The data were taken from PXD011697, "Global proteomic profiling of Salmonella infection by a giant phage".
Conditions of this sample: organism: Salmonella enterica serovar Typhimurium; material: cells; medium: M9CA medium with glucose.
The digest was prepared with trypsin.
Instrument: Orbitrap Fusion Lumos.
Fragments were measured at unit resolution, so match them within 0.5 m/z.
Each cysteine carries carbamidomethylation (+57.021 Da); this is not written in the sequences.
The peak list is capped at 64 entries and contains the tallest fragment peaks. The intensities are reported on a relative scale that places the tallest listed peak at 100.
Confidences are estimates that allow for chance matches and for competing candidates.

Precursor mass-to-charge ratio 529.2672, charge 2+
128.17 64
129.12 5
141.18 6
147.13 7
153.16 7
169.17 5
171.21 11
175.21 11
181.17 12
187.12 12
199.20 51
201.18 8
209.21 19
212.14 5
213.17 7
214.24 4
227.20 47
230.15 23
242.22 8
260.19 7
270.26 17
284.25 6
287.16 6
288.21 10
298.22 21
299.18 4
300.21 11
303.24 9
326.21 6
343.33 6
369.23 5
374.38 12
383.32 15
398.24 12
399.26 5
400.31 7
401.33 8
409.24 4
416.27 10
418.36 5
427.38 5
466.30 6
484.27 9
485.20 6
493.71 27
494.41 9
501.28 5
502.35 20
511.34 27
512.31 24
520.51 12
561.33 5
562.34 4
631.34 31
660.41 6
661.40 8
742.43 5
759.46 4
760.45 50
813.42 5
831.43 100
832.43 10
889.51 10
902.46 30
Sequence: [Acetyl]-LAAEEQAQR
Assignment confidence: medium
Other contenders: none
Peak assignments:
128.17 64 a1
129.12 5 ?
141.18 6 ?
147.13 7 ?
153.16 7 ?
169.17 5 ?
171.21 11 ?
175.21 11 y1
181.17 12 ?
187.12 12 ?
199.20 51 a2
201.18 8 ?
209.21 19 b2-H2O
212.14 5 ?
213.17 7 ?
214.24 4 ?
227.20 47 b2
230.15 23 ?
242.22 8 ?
260.19 7 ?
270.26 17 a3
284.25 6 ?
287.16 6 ?
288.21 10 ?
298.22 21 b3
299.18 4 ?
300.21 11 ?
303.24 9 y2
326.21 6 ?
343.33 6 ?
369.23 5 ?
374.38 12 y3
383.32 15 ?
398.24 12 ?
399.26 5 ?
400.31 7 ?
401.33 8 ?
409.24 4 b4-H2O
416.27 10 y7^2
418.36 5 ?
427.38 5 b4
466.30 6 ?
484.27 9 y4-H2O
485.20 6 ?
493.71 27 ?
494.41 9 ?
501.28 5 ?
502.35 20 y4
511.34 27 ?
512.31 24 ?
520.51 12 prec-H2O^2
561.33 5 ?
562.34 4 ?
631.34 31 y5
660.41 6 ?
661.40 8 ?
742.43 5 y6-H2O
759.46 4 ?
760.45 50 y6
813.42 5 y7-H2O
831.43 100 y7
832.43 10 y7 13C
889.51 10 ?
902.46 30 y8